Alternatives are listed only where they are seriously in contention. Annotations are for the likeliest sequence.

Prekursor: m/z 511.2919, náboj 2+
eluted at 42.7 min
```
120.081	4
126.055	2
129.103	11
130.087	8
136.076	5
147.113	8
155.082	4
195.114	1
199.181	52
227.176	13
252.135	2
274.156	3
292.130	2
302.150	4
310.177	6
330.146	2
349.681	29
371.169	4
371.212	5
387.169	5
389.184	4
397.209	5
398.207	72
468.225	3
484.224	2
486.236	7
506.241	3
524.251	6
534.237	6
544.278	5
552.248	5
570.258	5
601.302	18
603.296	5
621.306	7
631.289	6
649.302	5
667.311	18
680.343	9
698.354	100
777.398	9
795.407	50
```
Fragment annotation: y1 (147.11) | y2 (310.18) | y3 (397.21) | y4 (544.28) | y5 (601.30) | y6 (698.35) | y6 2+ (349.68) | y7 (795.41) | y7 2+ (398.21) | b2 (227.18) | y1-H2O (129.10) | y1-NH3 (130.09) | y6-H2O (680.34) | y7-H2O (777.40) | a2 (199.18) | int PG (155.08) | int PP (195.11) | int PPG (252.14) | int GFS (292.13) | int PGF (302.15) | int PGFS (389.18) | int PPGFS (486.24) | int PGFSY (552.25) | int PPGFSY (649.30) | imm F (120.08) | imm Y (136.08)
Rank 1: LLPPGFSYK
Confidence in the match: 99%
Alternative assignments: none close
PTMs: none | Chemical formula: C51H76N10O12 | Monoisotopic mass: 1020.5644 Da | Precursor mass error: +4.7 ppm | Share of listed intensity explained: 84% | Species: Homo sapiens | Neutral mass: 1020.569 Da | Residues whose order the peaks leave open: none

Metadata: Origin (species): Homo sapiens. Fragmentation | HCD.